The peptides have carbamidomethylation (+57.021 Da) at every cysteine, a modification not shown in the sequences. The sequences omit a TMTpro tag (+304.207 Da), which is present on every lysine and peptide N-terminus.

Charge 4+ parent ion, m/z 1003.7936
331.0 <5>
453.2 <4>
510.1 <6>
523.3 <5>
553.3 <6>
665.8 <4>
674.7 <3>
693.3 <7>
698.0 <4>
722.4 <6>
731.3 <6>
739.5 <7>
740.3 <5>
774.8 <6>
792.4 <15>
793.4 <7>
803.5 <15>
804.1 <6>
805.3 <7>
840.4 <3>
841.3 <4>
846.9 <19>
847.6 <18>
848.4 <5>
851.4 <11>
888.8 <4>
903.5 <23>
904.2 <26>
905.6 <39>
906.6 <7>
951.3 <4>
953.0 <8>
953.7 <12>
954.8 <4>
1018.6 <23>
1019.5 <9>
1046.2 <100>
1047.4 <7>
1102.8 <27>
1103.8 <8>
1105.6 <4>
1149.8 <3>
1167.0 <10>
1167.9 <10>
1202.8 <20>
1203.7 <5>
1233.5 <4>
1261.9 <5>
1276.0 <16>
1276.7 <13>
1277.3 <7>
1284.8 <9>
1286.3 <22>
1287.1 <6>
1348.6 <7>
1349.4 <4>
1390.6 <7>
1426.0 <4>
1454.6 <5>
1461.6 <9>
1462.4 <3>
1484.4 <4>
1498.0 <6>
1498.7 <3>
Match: ESGDVLLSGADIFAELGEVISGAKPAHCEK [99%]
PTMs: only the fixed ones | Molecular formula: C158[13C]21H290N38[15N]6O56S | Theoretical neutral mass: 4011.1445 Da | Cleavages seen: 17 of 29 | Protein match: Ketimine reductase mu-crystallin (Crym, O54983) | Residues: 256-285 | Organism: Mus musculus | Neutral mass: 4011.145 Da
Assigned peaks: 523.3 = y6++; 739.5 = y7++; 803.5 = y9++; 846.9 = y10++; 903.5 = y11++; 1102.8 = y15++; 1167.0 = y16++; 1202.8 = y17++; 1276.0 = y18++; 851.4 = y18+++; 1390.6 = y20++; 1426.0 = y21++; 1454.6 = y22++; 1498.0 = y23++; 693.3 = b4; 792.4 = b5; 905.6 = b6; 1018.6 = b7; 1105.6 = b8; 1233.5 = b10; 1348.6 = b11; 1461.6 = b12; 1484.4 = b24++; 722.4 = y3-H2O; 793.4 = b5 M+1; 906.6 = b6 M+1; 1019.5 = b7 M+1; 1349.4 = b11 M+1

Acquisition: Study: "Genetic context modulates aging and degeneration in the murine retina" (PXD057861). The sample originates from Mus musculus. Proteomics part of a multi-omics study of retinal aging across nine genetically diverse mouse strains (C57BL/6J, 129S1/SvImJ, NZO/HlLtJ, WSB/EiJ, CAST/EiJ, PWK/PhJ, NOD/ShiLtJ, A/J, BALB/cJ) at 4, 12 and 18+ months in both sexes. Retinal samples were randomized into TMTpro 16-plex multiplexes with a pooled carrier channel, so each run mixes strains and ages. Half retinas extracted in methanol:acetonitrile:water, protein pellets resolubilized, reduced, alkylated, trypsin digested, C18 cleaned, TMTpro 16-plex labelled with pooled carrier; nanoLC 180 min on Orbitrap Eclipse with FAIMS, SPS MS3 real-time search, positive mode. Protease for the digest: trypsin. The fragmentation method was CID, and the measurements were made on Orbitrap Eclipse. Fragment tolerance: 0.5 m/z.